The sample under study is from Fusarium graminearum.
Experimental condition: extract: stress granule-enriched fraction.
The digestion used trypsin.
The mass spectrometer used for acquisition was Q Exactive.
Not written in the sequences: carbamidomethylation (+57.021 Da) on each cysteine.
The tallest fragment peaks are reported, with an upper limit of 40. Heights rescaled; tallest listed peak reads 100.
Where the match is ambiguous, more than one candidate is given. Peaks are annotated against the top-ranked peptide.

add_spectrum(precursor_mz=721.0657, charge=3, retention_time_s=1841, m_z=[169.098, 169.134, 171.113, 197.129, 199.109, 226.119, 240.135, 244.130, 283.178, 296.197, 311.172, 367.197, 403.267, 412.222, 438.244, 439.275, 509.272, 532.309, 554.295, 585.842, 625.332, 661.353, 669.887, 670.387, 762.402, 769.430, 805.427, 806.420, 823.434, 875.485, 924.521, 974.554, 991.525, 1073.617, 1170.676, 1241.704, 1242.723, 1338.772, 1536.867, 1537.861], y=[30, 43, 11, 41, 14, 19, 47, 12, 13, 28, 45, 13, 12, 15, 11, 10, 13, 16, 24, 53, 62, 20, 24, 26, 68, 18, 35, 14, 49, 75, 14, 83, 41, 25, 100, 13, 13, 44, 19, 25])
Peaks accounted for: 403.267 -> y3 +QKK, 532.309 -> y4 +E, 661.353 -> y5 +E, 762.402 -> y6 +T, 875.485 -> y7 +L, 438.244 -> y7++, 974.554 -> y8 +V, 1073.617 -> y9 +V, 1170.676 -> y10 +P, 585.842 -> y10++, 1241.704 -> y11 +A, 1338.772 -> y12 +P, 669.887 -> y12++, 1536.867 -> y14 +PT, 412.222 -> b4, 554.295 -> b6 +AA, 625.332 -> b7 +A, 823.434 -> b9 +PT, 991.525 -> b11 +PA, 805.427 -> b9-H2O, 169.098 -> internal-PA, 169.134 -> internal-PV-CO, 171.113 -> internal-PT-CO, 197.129 -> internal-PV, 199.109 -> internal-PT, 240.135 -> internal-PAA, 244.130 -> internal-DK, 296.197 -> internal-PVV, 311.172 -> internal-PAAA, 367.197 -> internal-APTP, 509.272 -> internal-PAAAPT, 670.387 -> y12++ 13C, 1537.861 -> y14 13C
Possible sequences: {"ADKPAAAPTPAPVVLTEEQKK": "very strong"}
Calculated mass: 2160.1790 Da
Mass error: -1.7 ppm
Explained intensity: 92%
From protein: RING-CH-type domain-containing protein (MDCFG202_LOCUS389565, A0A9N8WV03)
Observed mass: 2160.175 Da
Order not shown by the fragments: A1-P4, P8-T9, Q19-K21